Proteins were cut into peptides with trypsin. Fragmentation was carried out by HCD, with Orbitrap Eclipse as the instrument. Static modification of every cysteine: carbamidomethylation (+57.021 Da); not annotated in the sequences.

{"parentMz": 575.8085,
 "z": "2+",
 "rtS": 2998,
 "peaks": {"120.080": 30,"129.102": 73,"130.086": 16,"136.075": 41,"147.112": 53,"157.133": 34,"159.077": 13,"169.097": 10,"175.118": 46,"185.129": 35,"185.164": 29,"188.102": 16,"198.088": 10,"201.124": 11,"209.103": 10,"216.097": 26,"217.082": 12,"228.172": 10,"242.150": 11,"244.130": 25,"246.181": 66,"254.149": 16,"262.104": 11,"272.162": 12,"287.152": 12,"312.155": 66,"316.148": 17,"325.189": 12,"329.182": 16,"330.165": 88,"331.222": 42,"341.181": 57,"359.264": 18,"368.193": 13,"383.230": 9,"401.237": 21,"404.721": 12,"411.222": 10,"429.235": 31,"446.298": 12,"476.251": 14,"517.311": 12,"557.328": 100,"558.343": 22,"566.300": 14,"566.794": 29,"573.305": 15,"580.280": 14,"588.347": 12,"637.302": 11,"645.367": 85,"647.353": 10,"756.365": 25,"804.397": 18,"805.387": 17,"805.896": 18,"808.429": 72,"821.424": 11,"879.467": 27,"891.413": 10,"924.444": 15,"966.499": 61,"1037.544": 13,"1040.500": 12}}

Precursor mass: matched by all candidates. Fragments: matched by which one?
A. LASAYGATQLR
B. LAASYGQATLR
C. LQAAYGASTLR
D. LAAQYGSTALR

Answer A: LASAYGATQLR. Looking at matched b and y ions, we get 11 for A, 8 for B, 3 for C and 4 for D.

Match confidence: very likely
Marked peaks: 136.08 is Imm-Y; 157.13 is a2; 175.12 is y1; 185.13 is b2; 254.15 is b3-H2O; 272.16 is b3; 325.19 is b4-H2O; 404.72 is y7^2; 517.31 is y4; 588.35 is y5; 645.37 is y6; 808.43 is y7; 879.47 is y8; 966.50 is y9; 1037.54 is y10